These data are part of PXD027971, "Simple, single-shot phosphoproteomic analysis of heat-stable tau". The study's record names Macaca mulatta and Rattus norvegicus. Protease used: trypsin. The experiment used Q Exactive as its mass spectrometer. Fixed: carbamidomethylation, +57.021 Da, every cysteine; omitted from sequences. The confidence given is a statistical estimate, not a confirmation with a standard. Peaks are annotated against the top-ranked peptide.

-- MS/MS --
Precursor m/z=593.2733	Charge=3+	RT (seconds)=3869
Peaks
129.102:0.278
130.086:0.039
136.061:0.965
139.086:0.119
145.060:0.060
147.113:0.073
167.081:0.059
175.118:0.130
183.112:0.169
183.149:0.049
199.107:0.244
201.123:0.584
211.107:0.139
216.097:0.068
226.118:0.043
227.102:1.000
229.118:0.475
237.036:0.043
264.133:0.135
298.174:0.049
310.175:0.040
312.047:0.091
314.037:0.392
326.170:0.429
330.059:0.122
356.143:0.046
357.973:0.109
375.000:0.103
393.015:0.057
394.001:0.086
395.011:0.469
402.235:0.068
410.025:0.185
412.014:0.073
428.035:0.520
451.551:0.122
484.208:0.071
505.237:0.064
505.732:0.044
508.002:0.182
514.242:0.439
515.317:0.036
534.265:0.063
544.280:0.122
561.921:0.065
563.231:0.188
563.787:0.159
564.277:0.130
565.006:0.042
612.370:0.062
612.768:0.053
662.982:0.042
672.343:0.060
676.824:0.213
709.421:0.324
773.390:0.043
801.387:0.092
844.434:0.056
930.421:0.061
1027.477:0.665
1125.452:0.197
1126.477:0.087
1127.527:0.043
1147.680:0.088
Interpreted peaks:
ion	m/z
y1 +R	175.118
y9	1125.452
y9²⁺	563.231
y10²⁺ +V	612.768
y12³⁺ +PE	484.208
b2 +EV	229.118
y5-H3PO4	544.280
y6-H3PO4	672.343
y7-H3PO4	801.387
y8-H3PO4	930.421
y9-H3PO4	1027.477
y9-H3PO4²⁺	514.242
y12-H3PO4²⁺	676.824
b2-H2O	211.107
b3-H2O	310.175
a2	201.123
internal VPE	326.170
internal PEE	356.143
What it could be:
#1 EVVPEVPEEQGS(ph)KDR, secure, 99%
Precursor mass error: +2.8 ppm; Cleavages seen: 5 of 14; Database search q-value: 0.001; Precursor neutral mass: 1776.798 Da; Residues whose order the peaks leave open: E1-V2, P4-E5, P7-D14